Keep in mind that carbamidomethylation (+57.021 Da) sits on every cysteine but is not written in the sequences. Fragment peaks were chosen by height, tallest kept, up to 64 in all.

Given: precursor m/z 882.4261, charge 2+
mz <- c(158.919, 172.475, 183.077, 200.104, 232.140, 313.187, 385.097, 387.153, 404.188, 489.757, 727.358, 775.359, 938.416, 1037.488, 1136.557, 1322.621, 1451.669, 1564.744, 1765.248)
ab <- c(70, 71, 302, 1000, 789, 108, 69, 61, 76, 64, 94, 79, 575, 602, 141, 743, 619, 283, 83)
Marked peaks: y2+ +GR (232.140), y4+ +GN(deam) (404.188), y7+ +EEL (775.359), y8+ +Y (938.416), y9+ +V (1037.488), y10+ +V (1136.557), y12+ +GE (1322.621), y13+ +E (1451.669), y14+ +I (1564.744), b2+ +AQ (200.104), b3+ +I (313.187), b7+ (727.358), b2-NH3+ (183.077)
Leading candidate: AQIEGEVVYEELGN(deam)GR
Confidence: 99%
PTMs: deamidation on N14
Formula: C75H118N20O29
Mass error: +0.2 ppm
Bond coverage: 9 of 15
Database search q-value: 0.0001
Taxon: Caenorhabditis elegans
Measured neutral mass: 1762.838 Da
Order not shown by the fragments: A1-Q2, G5-E6, E10-L12, G13-N14, G15-R16

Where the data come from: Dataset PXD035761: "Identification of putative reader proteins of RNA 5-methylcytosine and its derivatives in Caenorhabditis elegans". Source organism: Caenorhabditis elegans. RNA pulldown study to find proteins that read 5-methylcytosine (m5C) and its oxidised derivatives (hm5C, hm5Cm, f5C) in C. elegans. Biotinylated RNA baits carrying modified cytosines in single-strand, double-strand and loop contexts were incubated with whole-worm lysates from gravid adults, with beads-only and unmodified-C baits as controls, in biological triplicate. Conditions of this sample: material: whole worm lysate, RNA bait pulldown; time: gravid adult; medium: NGM plates with E. coli HB101. Proteolysis: trypsin. Data acquired on Q Exactive. The software merged each recognised isotope cluster into one peak at charge 1.